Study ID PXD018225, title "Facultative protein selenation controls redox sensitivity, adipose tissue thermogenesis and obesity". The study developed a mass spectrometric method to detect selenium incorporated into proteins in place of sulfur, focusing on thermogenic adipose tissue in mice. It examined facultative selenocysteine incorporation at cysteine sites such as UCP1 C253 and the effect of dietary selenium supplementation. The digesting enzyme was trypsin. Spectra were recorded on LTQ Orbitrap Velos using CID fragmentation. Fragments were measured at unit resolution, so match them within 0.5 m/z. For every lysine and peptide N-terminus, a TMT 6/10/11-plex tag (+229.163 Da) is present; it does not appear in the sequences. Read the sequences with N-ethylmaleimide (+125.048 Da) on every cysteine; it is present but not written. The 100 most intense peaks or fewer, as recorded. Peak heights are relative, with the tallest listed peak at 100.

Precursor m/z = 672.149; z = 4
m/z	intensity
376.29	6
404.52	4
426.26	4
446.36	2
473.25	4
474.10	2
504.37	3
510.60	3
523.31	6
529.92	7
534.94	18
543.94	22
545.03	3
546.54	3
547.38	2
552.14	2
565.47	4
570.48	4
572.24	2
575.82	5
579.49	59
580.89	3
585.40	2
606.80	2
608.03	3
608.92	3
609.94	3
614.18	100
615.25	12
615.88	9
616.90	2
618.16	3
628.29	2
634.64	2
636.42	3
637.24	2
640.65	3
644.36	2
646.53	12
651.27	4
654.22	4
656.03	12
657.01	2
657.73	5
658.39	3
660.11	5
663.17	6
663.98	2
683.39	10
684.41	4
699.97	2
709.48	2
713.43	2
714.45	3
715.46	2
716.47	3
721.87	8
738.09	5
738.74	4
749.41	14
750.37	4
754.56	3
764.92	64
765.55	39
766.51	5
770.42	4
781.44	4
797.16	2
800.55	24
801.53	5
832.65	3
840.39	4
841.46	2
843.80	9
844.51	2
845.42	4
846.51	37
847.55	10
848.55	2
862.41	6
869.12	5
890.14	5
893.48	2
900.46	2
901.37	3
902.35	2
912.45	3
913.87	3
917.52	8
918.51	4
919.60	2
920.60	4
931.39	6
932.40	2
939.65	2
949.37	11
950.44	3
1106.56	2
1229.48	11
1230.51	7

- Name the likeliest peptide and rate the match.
  SMSVDLSHAPLKDPLLFK
Posterior probability: 99%

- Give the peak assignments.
  y1 = 376.29, y2 = 523.31, b8-H2O^2+ or b3 = 534.94, b8^2+ = 543.94, b9^2+ = 579.49, b13^3+ = 614.18, y3 = 636.42, y13^3+ or b14^3+ = 646.53, b16^3+ = 721.87, y4 or b5 = 749.41, y9^2+ = 764.92, y10^2+ = 800.55, y5 = 846.51, y5 iso1 = 847.55, b6 = 862.41, b7 = 949.37, b7 iso1 = 950.44

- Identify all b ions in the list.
  b6, b7, b8, b9, b13 and b16.

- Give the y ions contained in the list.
  y1, y2, y3, y5, y9 and y10.

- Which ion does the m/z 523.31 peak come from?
  The peak at m/z 523.31 belongs to y2, i.e. the last 2 residues (FK), charge 1+.

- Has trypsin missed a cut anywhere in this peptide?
  1, on the C-terminal side of K12.